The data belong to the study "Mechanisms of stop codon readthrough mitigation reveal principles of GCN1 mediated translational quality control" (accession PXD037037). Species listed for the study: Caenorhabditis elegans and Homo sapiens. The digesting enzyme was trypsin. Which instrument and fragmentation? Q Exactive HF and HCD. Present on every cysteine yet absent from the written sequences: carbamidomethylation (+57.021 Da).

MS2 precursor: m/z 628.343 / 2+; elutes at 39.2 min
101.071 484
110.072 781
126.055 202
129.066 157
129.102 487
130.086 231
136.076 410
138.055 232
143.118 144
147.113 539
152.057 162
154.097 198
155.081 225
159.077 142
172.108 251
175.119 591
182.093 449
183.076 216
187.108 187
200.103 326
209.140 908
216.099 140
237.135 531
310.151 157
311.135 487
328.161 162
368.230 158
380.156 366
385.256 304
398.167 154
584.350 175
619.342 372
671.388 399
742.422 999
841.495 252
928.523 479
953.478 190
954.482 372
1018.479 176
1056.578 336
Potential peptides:
1. QAQSVASAQPIR [secure, 99%]
Modified residues: none
Bonds covered: 8 of 11
Measured neutral mass: 1254.671 Da
Peak labels: 175.119 y1, 385.256 y3, 584.350 y5, 671.388 y6, 742.422 y7, 841.495 y8, 928.523 y9, 1056.578 y10, 200.103 b2, 328.161 b3, 368.230 y3-NH3, 182.093 b2-H2O, 183.076 b2-NH3, 310.151 b3-H2O, 311.135 b3-NH3, 398.167 b4-NH3, 101.071 a1, 172.108 a2, 619.342 precursor-H2O++, 159.077 internal AS, 187.108 internal SV, 216.099 internal QS